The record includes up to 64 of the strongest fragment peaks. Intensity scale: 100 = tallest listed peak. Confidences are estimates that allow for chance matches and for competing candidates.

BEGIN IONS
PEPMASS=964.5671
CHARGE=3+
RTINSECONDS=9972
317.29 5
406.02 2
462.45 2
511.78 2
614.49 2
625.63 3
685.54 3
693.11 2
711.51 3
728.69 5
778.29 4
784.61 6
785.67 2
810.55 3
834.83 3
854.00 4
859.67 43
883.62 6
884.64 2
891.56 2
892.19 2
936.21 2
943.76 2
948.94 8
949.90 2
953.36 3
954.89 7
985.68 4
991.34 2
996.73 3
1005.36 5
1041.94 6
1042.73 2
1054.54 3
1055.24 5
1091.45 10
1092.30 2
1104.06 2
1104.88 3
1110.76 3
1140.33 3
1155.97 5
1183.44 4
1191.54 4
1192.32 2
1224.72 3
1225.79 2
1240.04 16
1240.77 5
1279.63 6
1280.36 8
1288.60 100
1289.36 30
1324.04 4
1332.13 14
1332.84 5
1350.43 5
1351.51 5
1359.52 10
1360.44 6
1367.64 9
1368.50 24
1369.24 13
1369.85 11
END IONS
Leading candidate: no reliable match

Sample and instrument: Organism of origin: Homo sapiens. Enzyme: trypsin. Instrument = Orbitrap Fusion Lumos; fragmentation = CID. Fragment masses are of low resolution, good to about 0.5 m/z.